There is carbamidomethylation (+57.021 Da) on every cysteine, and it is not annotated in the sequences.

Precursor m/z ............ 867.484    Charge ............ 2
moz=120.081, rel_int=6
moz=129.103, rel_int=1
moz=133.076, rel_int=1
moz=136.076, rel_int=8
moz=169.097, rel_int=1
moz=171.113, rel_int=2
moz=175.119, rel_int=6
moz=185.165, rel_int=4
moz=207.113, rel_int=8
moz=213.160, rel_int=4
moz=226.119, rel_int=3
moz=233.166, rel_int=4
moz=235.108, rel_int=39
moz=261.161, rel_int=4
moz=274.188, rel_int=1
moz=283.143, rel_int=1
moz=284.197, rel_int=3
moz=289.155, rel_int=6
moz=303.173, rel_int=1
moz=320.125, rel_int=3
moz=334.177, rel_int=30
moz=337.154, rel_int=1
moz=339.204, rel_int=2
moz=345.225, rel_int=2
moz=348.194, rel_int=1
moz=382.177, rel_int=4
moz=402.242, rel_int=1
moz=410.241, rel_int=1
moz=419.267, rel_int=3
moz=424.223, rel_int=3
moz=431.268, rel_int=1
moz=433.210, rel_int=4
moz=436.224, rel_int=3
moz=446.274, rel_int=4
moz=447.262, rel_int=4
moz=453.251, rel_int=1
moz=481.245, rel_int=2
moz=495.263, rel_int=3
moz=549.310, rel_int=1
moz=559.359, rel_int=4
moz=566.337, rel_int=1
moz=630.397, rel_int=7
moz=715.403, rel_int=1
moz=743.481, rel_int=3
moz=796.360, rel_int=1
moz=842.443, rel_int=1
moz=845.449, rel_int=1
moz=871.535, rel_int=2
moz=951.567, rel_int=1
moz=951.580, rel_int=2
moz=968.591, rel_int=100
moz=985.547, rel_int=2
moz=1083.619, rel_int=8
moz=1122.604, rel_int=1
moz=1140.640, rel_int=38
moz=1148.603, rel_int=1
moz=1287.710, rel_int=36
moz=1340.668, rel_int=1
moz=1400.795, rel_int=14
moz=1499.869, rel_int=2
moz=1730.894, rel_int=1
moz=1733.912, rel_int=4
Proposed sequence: YAVLFGDPQLALTAVR
Confidence: 99%
Modifications: none; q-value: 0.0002; Protein's organism: Streptomyces rimosus; Observed mass: 1732.953 Da; Order not shown by the fragments: Y1-A2
Interpreted peaks:
moz=120.081, rel_int=6, assignment=immonium F
moz=129.103, rel_int=1, assignment=?
moz=133.076, rel_int=1, assignment=?
moz=136.076, rel_int=8, assignment=immonium Y
moz=169.097, rel_int=1, assignment=?
moz=171.113, rel_int=2, assignment=internal AV
moz=175.119, rel_int=6, assignment=y1
moz=185.165, rel_int=4, assignment=internal VL-CO
moz=207.113, rel_int=8, assignment=a2
moz=213.160, rel_int=4, assignment=internal VL
moz=226.119, rel_int=3, assignment=internal PQ
moz=233.166, rel_int=4, assignment=internal LF-CO
moz=235.108, rel_int=39, assignment=b2
moz=261.161, rel_int=4, assignment=internal LF
moz=274.188, rel_int=1, assignment=y2
moz=283.143, rel_int=1, assignment=?
moz=284.197, rel_int=3, assignment=internal AVL
moz=289.155, rel_int=6, assignment=?
moz=303.173, rel_int=1, assignment=?
moz=320.125, rel_int=3, assignment=internal FGD
moz=334.177, rel_int=30, assignment=b3
moz=337.154, rel_int=1, assignment=?
moz=339.204, rel_int=2, assignment=internal PQL
moz=345.225, rel_int=2, assignment=y3
moz=348.194, rel_int=1, assignment=?
moz=382.177, rel_int=4, assignment=?
moz=402.242, rel_int=1, assignment=?
moz=410.241, rel_int=1, assignment=internal PQLA
moz=419.267, rel_int=3, assignment=a4
moz=424.223, rel_int=3, assignment=?
moz=431.268, rel_int=1, assignment=internal AVLF
moz=433.210, rel_int=4, assignment=internal LFGD
moz=436.224, rel_int=3, assignment=?
moz=446.274, rel_int=4, assignment=y4
moz=447.262, rel_int=4, assignment=b4
moz=453.251, rel_int=1, assignment=?
moz=481.245, rel_int=2, assignment=?
moz=495.263, rel_int=3, assignment=?
moz=549.310, rel_int=1, assignment=?
moz=559.359, rel_int=4, assignment=y5
moz=566.337, rel_int=1, assignment=?
moz=630.397, rel_int=7, assignment=y6
moz=715.403, rel_int=1, assignment=?
moz=743.481, rel_int=3, assignment=y7
moz=796.360, rel_int=1, assignment=?
moz=842.443, rel_int=1, assignment=?
moz=845.449, rel_int=1, assignment=?
moz=871.535, rel_int=2, assignment=y8
moz=951.567, rel_int=1, assignment=y9-NH3
moz=951.580, rel_int=2, assignment=?
moz=968.591, rel_int=100, assignment=y9
moz=985.547, rel_int=2, assignment=?
moz=1083.619, rel_int=8, assignment=y10
moz=1122.604, rel_int=1, assignment=?
moz=1140.640, rel_int=38, assignment=y11
moz=1148.603, rel_int=1, assignment=?
moz=1287.710, rel_int=36, assignment=y12
moz=1340.668, rel_int=1, assignment=?
moz=1400.795, rel_int=14, assignment=y13
moz=1499.869, rel_int=2, assignment=y14
moz=1730.894, rel_int=1, assignment=?
moz=1733.912, rel_int=4, assignment=?

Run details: Derived from Streptomyces rimosus subsp. rimosus. Sample conditions: material: cells. Protease: trypsin. The instrument in this experiment was Q Exactive HF. Peaks come from MaxQuant's processed lists, in which most multiply charged fragments are given as 1+.